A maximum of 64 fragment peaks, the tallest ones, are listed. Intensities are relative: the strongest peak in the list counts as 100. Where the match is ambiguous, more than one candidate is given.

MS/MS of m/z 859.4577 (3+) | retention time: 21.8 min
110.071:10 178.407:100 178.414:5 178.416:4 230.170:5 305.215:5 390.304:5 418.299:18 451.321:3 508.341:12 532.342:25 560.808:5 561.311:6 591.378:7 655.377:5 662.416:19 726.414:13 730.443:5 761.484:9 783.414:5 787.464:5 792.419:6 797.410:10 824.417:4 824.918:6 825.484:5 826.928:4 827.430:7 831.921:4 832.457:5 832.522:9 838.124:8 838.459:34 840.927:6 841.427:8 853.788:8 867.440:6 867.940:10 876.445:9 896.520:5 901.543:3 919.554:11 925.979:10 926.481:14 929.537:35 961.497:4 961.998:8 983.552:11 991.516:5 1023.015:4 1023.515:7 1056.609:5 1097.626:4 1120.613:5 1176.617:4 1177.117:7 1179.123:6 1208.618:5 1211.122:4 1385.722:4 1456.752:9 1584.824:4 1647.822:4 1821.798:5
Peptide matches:
- [TMTpro]-LNPTGAAPAGC[Carbamidomethyl]AAHSAVAM[Oxidation]GK[TMTpro], 0.99
Mods: a TMTpro tag on the N-terminus, carbamidomethylation on C11, oxidation on M19 and a TMTpro tag on K21
Calculated mass: 2575.3496 Da
Precursor mass error: +0.6 ppm
Bond coverage: 15 of 20
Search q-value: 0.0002
Measured neutral mass: 2575.351 Da
Fragment matches: 451.321 = y1+; 508.341 = y2+; 655.377 = y3+; 726.414 = y4+; 825.484 = y5+; 896.520 = y6+; 983.552 = y7+; 1120.613 = y8+; 560.808 = y8++; 1647.822 = y14+; 824.417 = y14++; 1023.015 = y19++; 418.299 = b1+; 532.342 = b2+; 730.443 = b4+; 787.464 = b5+; 929.537 = b7+; 1097.626 = b9+; 1385.722 = b12+; 1456.752 = b13+; 797.410 = b14++; 840.927 = b15++; 876.445 = b16++; 925.979 = b17++; 961.497 = b18++; 591.378 = y3-CH4SO+; 662.416 = y4-CH4SO+; 761.484 = y5-CH4SO+; 832.522 = y6-CH4SO+; 919.554 = y7-CH4SO+; 1056.609 = y8-CH4SO+; 792.419 = y14-CH4SO++; 831.921 = b15-H2O++; 867.440 = b16-H2O++; 390.304 = a1+; 901.543 = a7+; 838.124 = parent-CH4SO+++; 853.788 = parent-NH3+++; 110.071 = imm(H); 305.215 = cleaved tag; 561.311 = y8++ M+1; 824.918 = y14++ M+1; 841.427 = b15++ M+1; 867.940 = b16-H2O++ M+1; 926.481 = b17++ M+1; 961.998 = b18++ M+1; 1023.515 = y19++ M+1

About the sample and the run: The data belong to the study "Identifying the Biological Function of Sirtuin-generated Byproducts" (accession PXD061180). The sample originates from Homo sapiens. The sample: strain: HCT116; material: cell lysate; extract: soluble fraction after 48-58 °C heat gradient; multiplexed treatments: water control, O-acetyl-ADP-ribose, ADP-ribose, nicotinamide, NAD, AMP (1 mM each). Digestion: trypsin. MS2 spectra: HCD, acquired on Orbitrap Fusion Lumos.